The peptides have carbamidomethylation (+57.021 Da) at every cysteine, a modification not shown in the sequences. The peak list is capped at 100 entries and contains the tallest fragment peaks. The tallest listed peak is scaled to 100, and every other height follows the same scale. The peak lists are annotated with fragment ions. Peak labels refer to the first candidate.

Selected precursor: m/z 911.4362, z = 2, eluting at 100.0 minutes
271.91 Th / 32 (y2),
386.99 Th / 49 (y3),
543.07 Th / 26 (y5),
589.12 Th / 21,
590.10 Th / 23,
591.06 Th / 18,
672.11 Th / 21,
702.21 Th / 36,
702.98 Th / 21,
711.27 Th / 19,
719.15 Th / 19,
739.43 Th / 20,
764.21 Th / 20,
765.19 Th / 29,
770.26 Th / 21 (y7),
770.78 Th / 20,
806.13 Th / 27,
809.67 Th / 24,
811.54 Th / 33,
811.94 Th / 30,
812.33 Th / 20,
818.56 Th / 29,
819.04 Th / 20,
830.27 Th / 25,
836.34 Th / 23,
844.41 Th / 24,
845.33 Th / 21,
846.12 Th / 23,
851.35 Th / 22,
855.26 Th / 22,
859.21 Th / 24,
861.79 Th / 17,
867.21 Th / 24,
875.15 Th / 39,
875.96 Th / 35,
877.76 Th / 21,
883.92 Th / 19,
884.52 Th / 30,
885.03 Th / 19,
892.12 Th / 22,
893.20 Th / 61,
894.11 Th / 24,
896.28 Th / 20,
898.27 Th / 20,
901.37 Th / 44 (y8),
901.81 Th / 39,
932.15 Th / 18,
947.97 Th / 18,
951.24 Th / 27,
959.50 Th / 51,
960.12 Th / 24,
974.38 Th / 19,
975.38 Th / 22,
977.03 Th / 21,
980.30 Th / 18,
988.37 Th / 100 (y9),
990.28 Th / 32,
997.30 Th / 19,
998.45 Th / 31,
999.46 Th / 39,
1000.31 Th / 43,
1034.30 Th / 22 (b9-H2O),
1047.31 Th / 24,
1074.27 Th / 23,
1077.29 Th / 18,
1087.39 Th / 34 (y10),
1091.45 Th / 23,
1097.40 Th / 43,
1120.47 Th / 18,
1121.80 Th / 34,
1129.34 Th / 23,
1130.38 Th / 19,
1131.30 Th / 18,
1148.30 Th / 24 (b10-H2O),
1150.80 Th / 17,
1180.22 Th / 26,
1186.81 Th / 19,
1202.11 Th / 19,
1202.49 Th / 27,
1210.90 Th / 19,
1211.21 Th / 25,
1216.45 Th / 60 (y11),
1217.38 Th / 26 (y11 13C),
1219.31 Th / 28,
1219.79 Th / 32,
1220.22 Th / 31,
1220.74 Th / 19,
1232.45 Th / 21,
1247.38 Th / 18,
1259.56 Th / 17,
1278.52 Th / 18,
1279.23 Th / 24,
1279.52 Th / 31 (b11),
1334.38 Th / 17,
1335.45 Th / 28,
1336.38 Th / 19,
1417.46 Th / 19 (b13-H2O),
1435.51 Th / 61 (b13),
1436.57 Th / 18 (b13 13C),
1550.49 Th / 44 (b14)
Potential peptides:
#1 FDETIEVSMNLGVDPR [secure]
Monoisotopic mass: 1820.8615 Da
Backbone bonds with an ion: 8 of 15
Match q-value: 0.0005

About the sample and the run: The sample was prepared from Rhizobium cf. leguminosarum. The sample: material: whole cell lysate; treatment: sulfoquinovose. Proteins were digested with trypsin. Instrument: LTQ Orbitrap Elite (fragmentation by CID). The fragment scans are low resolution (about ±0.5 m/z).